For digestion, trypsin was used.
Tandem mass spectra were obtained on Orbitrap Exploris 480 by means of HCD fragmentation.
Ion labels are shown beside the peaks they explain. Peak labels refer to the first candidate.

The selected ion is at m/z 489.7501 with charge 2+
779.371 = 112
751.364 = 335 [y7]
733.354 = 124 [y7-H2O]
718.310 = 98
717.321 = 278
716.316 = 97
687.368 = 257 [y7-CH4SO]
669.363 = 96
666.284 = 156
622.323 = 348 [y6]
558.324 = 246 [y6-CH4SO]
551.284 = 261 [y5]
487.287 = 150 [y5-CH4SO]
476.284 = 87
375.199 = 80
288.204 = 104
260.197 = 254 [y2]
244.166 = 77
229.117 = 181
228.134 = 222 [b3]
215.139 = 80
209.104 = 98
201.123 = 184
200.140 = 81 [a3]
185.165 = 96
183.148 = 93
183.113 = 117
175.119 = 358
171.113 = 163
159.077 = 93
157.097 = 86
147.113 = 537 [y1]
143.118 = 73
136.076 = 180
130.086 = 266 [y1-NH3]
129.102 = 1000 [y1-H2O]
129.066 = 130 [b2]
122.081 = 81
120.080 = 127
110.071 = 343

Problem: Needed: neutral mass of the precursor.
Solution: The neutral mass is 977.486 Da, from (m/z − 1.00728) × 2.

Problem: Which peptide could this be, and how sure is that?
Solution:
#1 AGVEAGSM[Oxidation]LK (very strong)

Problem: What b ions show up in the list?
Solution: b2 and b3.